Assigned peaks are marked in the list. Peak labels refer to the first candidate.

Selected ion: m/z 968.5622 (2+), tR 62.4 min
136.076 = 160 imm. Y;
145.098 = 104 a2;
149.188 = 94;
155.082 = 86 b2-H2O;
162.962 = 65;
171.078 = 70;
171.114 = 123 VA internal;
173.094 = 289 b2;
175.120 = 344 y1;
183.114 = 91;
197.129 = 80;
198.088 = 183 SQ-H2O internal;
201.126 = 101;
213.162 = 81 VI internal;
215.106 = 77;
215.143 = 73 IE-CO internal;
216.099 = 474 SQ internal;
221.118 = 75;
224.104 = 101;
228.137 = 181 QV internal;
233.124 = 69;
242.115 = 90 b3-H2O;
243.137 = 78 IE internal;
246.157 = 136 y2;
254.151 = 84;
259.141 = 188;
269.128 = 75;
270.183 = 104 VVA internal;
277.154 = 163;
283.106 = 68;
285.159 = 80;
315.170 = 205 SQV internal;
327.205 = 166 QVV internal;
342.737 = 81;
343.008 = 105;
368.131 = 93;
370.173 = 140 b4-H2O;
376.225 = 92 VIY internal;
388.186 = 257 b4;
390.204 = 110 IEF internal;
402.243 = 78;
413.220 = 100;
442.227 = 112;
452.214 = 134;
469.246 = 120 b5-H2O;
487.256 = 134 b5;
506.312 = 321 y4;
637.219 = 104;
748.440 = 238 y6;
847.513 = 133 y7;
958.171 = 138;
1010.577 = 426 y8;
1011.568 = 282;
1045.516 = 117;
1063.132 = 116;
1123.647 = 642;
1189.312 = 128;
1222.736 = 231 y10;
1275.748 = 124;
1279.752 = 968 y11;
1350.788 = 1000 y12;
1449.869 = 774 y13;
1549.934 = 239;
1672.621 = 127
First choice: ATSQVVAGVIYVIEFIAR
Confidence: confident, 99%
Mods: none
Calculated monoisotopic mass: 1935.0829 Da
Bonds covered: 12 of 17
Measured neutral mass: 1935.110 Da
Order taken from the database: A1-T2, S3-Q4, V9-I10, I13-E14, F15-I16

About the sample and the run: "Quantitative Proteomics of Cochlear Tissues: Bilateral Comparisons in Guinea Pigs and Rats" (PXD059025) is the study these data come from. Species listed for the study: Rattus norvegicus and Cavia porcellus. Digested with trypsin. Instrument: Q Exactive, HCD.